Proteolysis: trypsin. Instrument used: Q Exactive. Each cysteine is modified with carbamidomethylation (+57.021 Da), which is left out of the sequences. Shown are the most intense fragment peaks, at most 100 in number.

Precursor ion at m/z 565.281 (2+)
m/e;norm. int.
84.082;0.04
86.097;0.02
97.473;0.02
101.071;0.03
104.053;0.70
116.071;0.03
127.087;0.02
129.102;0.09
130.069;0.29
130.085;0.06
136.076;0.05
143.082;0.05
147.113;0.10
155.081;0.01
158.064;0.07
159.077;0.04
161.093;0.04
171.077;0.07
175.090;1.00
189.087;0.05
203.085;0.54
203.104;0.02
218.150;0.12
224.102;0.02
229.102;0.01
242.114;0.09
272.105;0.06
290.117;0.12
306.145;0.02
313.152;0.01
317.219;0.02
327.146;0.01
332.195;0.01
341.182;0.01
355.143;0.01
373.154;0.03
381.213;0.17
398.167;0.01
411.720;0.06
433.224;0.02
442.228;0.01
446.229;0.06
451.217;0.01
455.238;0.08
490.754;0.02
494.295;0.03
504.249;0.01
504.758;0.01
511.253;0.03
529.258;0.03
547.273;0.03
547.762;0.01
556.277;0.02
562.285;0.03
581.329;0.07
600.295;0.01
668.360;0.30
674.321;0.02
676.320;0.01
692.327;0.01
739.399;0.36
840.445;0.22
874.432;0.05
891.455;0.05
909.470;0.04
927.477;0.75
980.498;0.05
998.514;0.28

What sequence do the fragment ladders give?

Precursor m/z = 565.281, charge = 2+, neutral mass = 1128.547 Da.

y-ion ladder, read starting at the C-terminus, from H2O plus a proton (19.018):
y1 147.113: +128.095 = K
y2 218.150: +71.037 = A
y3 381.213: +163.063 = Y
y4 494.295: +113.082 = L/I
y5 581.329: +87.034 = S
y6 668.360: +87.031 = S
y7 739.399: +71.039 = A
y8 840.445: +101.046 = T
y9 927.477: +87.032 = S
y10 998.514: +71.037 = A
Whole peptide (MH+) minus the last y ion: 131.04 = M

b ladder (N-terminus first), start = proton (1.007):
b2 203.085: +202.078 = maybe A + M, or D + S, or T + T; order not shown
b3 290.117: +87.032 = S

The peptide assignment is MASTASSLYAK, for which the calculated mass is 1128.549 Da. Caveat: nothing in these steps tells L from I.

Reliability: 99%
Marked peaks:
imm K-NH3 84.082
imm L/I 86.097
imm M 104.053
y1-H2O 129.102
y1-NH3 130.085
imm Y 136.076
y1 147.113
AS internal 159.077
ST-CO internal 161.093
ST-H2O internal 171.077
a2 175.090
ST internal 189.087
b2 203.085
y2 218.150
b3-H2O 272.105
b3 290.117
b4-H2O 373.154
y3 381.213
y8-H2O++ 411.720
SSLY internal 451.217
y9-H2O++ 455.238
y10-H2O++ 490.754
y4 494.295
precursor-H2O++ 556.277
y5 581.329
y6 668.360
y7 739.399
y8 840.445
y9-H2O 909.470
y9 927.477
y10-H2O 980.498
y10 998.514